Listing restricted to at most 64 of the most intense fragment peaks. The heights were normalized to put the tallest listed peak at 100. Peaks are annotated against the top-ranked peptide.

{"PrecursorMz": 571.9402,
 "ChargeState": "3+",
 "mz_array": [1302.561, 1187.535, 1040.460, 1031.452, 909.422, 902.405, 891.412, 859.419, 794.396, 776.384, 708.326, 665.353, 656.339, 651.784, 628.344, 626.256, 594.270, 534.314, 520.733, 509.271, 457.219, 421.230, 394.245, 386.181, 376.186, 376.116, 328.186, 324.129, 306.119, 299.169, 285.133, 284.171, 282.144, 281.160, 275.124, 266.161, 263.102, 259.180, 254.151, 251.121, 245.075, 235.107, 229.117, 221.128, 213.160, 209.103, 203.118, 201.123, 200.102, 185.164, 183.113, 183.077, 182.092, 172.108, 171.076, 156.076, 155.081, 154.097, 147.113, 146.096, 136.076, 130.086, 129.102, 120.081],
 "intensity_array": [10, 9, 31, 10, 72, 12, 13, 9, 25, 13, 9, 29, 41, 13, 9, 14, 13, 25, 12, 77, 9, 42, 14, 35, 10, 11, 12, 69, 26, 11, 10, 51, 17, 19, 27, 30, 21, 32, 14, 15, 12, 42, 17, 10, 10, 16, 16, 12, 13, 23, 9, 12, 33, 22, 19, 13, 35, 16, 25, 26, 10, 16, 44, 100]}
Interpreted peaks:
- 147.113: y1 +K
- 284.171: y2 +H
- 421.230: y3 +H
- 534.314: y4 +L
- 665.353: y5 +M
- 794.396: y6 +E
- 909.422: y7 +D
- 1040.460: y8 +M
- 520.733: y8++
- 1187.535: y9 +F
- 594.270: y9++
- 1302.561: y10 +D
- 651.784: y10++
- 708.326: y11++ +L
- 200.102: b2 +QA
- 299.169: b3 +V
- 129.102: y1-H2O
- 130.086: y1-NH3
- 266.161: y2-H2O
- 776.384: y6-H2O
- 891.412: y7-H2O
- 182.092: b2-H2O
- 183.077: b2-NH3
- 281.160: b3-H2O
- 282.144: b3-NH3
- 394.245: b4-H2O
- 509.271: b5-H2O
- 656.339: b6-H2O
- 902.405: b8-H2O
- 1031.452: b9-H2O
- 172.108: a2
- 185.164: int. VL-CO
- 201.123: int. LD-CO
- 213.160: int. VL
- 229.117: int. LD
- 235.107: int. DF-CO
- 245.075: int. DE
- 263.102: int. DF
- 275.124: int. HH
- 328.186: int. VLD
- 376.116: int. MDE
- 376.186: int. LDF
- 120.081: immonium F
Putative peptide: QAVLDFMDEMLHHK (0.99)
PTMs: none
Elemental formula: C75H116N20O22S2
Theoretical neutral mass: 1712.8014 Da
Error: -1.6 ppm
Explained intensity: 72%
Backbone bonds with an ion: 12 of 13
Residues whose order the peaks leave open: Q1-A2

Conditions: Species listed for the study: Aedes aegypti and Dengue virus. The digesting enzyme was trypsin.